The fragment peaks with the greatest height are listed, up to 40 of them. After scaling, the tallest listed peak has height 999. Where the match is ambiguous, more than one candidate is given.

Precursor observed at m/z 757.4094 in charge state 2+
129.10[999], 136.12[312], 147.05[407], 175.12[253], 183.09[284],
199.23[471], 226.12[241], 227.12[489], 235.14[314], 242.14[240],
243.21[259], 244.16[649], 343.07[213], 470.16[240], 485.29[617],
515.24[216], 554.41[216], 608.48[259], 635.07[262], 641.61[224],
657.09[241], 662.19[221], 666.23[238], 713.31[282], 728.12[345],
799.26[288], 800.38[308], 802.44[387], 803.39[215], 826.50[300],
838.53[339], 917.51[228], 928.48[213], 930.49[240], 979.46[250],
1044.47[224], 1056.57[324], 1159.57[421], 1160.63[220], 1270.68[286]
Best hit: IIQDLESETPQIK
Confidence in the match: 99%
Mods: none
Chemical formula: C66H112N16O24
Monoisotopic mass: 1512.8035 Da
From protein: ATP-dependent DNA helicase Q5 (XELAEV_18044065mg, A0A974H3D5)
Residues: 114-126
Organism: Xenopus laevis
Order not shown by the fragments: L5-E6, P10-I12
Labelled peaks: [(129.10, "y1-H2O"), (485.29, "y4"), (227.12, "b2"), (199.23, "a2"), (1159.57, "y10"), (147.05, "y1"), (802.44, "y7"), (799.26, "b7"), (1270.68, "y11-NH3"), (243.21, "y2-NH3"), (470.16, "b4"), (242.14, "y2-H2O"), (1044.47, "y9"), (1160.63, "y10 isotope"), (803.39, "y7 isotope"), (928.48, "b8")]

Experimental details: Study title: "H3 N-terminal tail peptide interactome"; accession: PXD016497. The sample comes from Xenopus laevis. Sample conditions: material: egg extract; extract: biotinylated H3.3 N-terminal tail peptide pull-down, streptavidin beads. Enzyme used for proteolysis: trypsin. Spectra were recorded on Orbitrap Fusion using HCD fragmentation. Fragment masses are of low resolution, good to about 0.5 m/z.